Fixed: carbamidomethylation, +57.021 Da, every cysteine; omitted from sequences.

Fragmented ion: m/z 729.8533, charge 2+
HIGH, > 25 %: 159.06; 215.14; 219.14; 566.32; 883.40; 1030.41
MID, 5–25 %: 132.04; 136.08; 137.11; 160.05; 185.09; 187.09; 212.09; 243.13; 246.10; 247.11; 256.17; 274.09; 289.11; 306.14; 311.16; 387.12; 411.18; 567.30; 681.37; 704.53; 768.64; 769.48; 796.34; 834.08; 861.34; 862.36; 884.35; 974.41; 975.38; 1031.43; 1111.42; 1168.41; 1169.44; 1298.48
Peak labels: {"immonium W": 159.06, "y5": 566.32, "y8": 883.40, "a2": 215.14, "y9": 1030.41, "y9 isotope": 1031.43, "y2": 256.17, "y5 isotope": 567.30, "y8 isotope": 884.35, "b3-H2O": 411.18, "b2": 243.13, "y7": 796.34, "y6": 681.37}
Peptide call: ELWFSDDPNVTK[+8.0142]
Conf.: near certain
Modified residues: a heavy SILAC label on K12; Formula: C60[13C]6H95N13[15N]2O22; Bond coverage: 7 of 11; Source protein: Apoptosis-inducing factor 1, mitochondrial (AIFM1, O95831); Neutral mass: 1457.692 Da; Order taken from the database: E1-L2, P8-V10, T11-K12

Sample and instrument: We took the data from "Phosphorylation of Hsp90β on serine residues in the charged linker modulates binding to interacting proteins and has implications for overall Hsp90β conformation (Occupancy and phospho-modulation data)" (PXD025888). The sample originates from Homo sapiens. Instrument = Orbitrap Fusion. The fragment scans are low resolution (about ±0.5 m/z).